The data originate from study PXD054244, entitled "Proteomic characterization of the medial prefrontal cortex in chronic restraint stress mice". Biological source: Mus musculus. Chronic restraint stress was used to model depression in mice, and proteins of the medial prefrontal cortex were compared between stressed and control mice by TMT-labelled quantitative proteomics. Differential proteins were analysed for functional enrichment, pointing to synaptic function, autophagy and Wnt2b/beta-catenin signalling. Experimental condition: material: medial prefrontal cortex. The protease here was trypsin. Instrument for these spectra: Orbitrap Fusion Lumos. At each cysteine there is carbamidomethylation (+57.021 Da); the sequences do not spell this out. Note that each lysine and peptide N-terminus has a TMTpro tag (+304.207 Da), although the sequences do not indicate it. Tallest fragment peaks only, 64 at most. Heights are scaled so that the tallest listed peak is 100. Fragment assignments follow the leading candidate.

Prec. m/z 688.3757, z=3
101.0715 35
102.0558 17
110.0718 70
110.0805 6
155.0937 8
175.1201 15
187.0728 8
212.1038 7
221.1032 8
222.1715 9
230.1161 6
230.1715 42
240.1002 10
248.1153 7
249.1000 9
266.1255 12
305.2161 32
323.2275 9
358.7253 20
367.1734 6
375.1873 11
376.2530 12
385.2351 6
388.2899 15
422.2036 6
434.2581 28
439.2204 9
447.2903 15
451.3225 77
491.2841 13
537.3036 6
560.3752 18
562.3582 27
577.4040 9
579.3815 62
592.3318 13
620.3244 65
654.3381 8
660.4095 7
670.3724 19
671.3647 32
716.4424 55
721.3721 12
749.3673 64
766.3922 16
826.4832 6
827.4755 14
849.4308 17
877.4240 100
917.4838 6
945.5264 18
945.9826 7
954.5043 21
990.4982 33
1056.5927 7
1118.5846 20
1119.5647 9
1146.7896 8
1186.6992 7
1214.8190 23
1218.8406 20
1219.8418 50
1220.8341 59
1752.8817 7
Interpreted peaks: 451.32 is y1 +K, 579.38 is y2 +Q, 716.44 is y3 +H, 358.73 is y3^2+, 537.30 is y6^2+ +QTQ, 1186.70 is y7 +L, 434.26 is b1 +E, 491.28 is b2 +G, 620.32 is b3 +E, 749.37 is b4 +E, 877.42 is b5 +Q, 990.50 is b6 +L, 1118.58 is b7 +Q, 562.36 is y2-17, 827.48 is y4-17, 1056.59 is y6-17, 592.33 is a3, 721.37 is a4, 849.43 is a5, 187.07 is internal-GE, 212.10 is internal-QT-18, 230.12 is internal-QT, 266.13 is internal-QH, 367.17 is internal-TQH, 101.07 is imm(Q), 102.06 is imm(E), 110.07 is imm(H), 305.22 is whole tag
Best match: EGEEQLQTQHQK (prob. 99%)
Elemental formula: C75[13C]14H145N21[15N]4O30
Calculated mass: 2062.0940 Da
Precursor error: +5.4 ppm
Species: Mus musculus
Order not shown by the fragments: T8-Q9